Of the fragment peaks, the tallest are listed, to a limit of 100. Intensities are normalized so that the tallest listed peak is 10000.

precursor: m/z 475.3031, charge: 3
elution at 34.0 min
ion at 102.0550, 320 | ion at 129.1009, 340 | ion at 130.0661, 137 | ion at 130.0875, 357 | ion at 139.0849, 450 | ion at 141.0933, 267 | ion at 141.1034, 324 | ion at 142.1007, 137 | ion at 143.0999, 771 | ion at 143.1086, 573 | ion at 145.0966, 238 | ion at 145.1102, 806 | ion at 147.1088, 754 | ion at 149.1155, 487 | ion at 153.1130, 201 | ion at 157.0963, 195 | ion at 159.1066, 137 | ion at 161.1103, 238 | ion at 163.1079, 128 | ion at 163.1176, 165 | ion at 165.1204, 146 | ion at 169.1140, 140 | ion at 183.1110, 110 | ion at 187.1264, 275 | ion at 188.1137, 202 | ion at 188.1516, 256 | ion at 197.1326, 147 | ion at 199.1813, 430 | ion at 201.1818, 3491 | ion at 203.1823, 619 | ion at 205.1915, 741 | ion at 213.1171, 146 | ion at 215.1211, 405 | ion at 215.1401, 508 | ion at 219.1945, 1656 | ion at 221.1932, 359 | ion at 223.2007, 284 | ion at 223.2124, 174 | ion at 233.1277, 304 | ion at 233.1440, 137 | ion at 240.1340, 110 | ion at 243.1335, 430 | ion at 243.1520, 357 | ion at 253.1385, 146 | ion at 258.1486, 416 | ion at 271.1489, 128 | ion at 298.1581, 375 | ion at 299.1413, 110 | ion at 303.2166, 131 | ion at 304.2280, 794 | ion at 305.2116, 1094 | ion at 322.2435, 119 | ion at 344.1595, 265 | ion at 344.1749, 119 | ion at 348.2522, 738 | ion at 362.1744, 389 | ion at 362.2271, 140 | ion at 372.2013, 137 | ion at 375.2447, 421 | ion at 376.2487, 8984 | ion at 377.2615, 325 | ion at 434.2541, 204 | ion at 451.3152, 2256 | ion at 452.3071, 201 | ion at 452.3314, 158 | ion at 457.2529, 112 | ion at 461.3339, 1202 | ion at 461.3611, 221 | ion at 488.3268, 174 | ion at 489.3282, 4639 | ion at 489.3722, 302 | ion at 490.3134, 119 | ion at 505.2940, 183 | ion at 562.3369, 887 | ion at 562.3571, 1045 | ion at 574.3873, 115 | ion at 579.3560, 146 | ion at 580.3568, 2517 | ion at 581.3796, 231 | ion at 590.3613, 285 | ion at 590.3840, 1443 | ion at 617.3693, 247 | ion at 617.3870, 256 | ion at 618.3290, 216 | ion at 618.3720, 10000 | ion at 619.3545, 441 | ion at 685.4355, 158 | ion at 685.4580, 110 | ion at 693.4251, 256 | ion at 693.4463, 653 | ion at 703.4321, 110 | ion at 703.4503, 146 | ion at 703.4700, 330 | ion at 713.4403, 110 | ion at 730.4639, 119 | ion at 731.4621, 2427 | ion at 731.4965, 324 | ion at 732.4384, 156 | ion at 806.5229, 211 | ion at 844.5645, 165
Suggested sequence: [iTRAQ8plex]-ALELLEK[iTRAQ8plex]
How sure: about even, 45%
Next best: [iTRAQ8plex]-ALEILEK[iTRAQ8plex] - about even, 45%; [iTRAQ8plex]-ALELIEK[iTRAQ8plex] - less likely, 10%
The I/L forms fit the peaks equally well.
Neutral mass: 1422.887 Da
Ions assigned, assuming the first: 102.0550: immonium E, 215.1401: int(LE-CO), 243.1335: int(LE), 305.2116: whole tag, 348.2522: a1, 376.2487: b1, 451.3152: y1, 461.3339: a2, 489.3282: b2, 562.3571: y2-H2O, 580.3568: y2, 590.3840: a3, 618.3720: b3, 693.4463: y3, 703.4700: a4, 713.4403: b4-H2O, 731.4621: b4, 806.5229: y4

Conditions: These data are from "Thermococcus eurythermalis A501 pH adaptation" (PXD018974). The biological material was derived from Thermococcus eurythermalis. Recorded for this sample: strain: A501; material: cells; medium: Thermococcales rich medium; time: mid-exponential phase; mixed conditions: pH 4, pH 7 (control), pH 9; genome: CP008887-CP008888. The enzyme used for digestion was trypsin. Data were collected on TripleTOF 5600.